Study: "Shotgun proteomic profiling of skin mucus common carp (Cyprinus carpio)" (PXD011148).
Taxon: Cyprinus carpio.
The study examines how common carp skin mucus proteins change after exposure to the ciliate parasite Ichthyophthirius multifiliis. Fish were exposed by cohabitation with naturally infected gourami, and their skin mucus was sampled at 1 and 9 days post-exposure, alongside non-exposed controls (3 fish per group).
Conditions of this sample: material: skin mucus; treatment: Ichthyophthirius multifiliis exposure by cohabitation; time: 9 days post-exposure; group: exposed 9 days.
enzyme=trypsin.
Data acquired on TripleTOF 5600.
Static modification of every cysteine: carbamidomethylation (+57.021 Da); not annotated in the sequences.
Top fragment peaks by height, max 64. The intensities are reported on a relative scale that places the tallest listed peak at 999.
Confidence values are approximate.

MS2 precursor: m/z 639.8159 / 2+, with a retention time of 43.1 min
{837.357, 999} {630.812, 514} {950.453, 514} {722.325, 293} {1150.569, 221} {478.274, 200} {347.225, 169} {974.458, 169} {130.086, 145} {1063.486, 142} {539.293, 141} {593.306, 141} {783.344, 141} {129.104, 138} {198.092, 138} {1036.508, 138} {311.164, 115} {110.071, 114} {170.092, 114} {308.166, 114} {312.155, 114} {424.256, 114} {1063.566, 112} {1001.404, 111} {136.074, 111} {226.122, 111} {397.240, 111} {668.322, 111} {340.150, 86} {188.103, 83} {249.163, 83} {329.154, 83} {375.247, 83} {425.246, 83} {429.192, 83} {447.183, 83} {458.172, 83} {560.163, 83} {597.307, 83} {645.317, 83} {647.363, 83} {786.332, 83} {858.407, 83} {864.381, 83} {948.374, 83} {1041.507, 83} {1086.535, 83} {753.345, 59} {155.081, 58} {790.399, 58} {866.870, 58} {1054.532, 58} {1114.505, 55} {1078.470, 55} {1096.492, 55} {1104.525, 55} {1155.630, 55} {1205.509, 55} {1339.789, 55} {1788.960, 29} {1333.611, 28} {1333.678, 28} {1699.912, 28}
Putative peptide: QSLIDEDMSIK (firm, 99%)
PTMs: none | Formula: C53H91N13O21S | Calculated monoisotopic mass: 1277.6173 Da | Mass error: -0.1 ppm | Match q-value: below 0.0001 | Precursor neutral mass: 1277.617 Da | Stretches of unproven order: S2-L3, S9-K11
Matched peaks:
  347.225 y(3)
  478.274 y(4)
  593.306 y(5)
  722.325 y(6)
  837.357 y(7)
  950.453 y(8)
  1150.569 y(10)
  129.104 y(1)-H2O
  130.086 y(1)-NH3
  312.155 b(3)-NH3
  424.256 b(4)-H2O
  425.246 b(4)-NH3
  539.293 b(5)-H2O
  668.322 b(6)-H2O
  783.344 b(7)-H2O
  1114.505 b(10)-H2O
  188.103 a(2)
  630.812 prec-H2O++